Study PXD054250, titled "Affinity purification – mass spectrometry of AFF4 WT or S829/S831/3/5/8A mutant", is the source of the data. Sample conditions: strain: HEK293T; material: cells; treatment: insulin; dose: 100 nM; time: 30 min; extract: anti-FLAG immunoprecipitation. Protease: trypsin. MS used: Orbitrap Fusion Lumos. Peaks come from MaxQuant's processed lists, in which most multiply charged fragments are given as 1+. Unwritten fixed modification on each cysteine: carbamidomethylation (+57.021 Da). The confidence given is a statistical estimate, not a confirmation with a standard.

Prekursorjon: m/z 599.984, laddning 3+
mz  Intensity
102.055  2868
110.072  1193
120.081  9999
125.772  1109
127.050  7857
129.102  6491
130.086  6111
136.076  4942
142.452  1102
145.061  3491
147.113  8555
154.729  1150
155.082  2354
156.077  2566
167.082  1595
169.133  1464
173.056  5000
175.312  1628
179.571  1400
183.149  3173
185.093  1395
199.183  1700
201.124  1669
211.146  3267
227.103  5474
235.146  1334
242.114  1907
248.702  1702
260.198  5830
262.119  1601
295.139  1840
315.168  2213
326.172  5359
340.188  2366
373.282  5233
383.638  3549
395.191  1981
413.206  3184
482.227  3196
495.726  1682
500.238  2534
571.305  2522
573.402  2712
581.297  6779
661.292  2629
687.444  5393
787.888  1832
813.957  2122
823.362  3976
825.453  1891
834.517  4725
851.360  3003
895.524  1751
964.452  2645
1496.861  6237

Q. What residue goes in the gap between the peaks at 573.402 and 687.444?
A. Spacing 114.042 -> asparagine (N), residue mass 114.043.

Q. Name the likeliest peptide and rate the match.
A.
1. GDETYRELFNSILLK: 0.99

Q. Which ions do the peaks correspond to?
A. 120.081: imm F, 147.113: y1, 129.102: y1-H2O, 1496.861: y12, 130.086: y1-NH3, 260.198: y2, 687.444: y6, 373.282: y3, 173.056: b2, 136.076: imm Y, 834.517: y7, 823.362: a7, 145.061: a2, 851.360: b7, 102.055: imm E, 573.402: y5, 964.452: b8, 315.168: internal NSI, 201.124: internal SI, 262.119: internal FN

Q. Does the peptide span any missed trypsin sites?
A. After R6; 1 in total.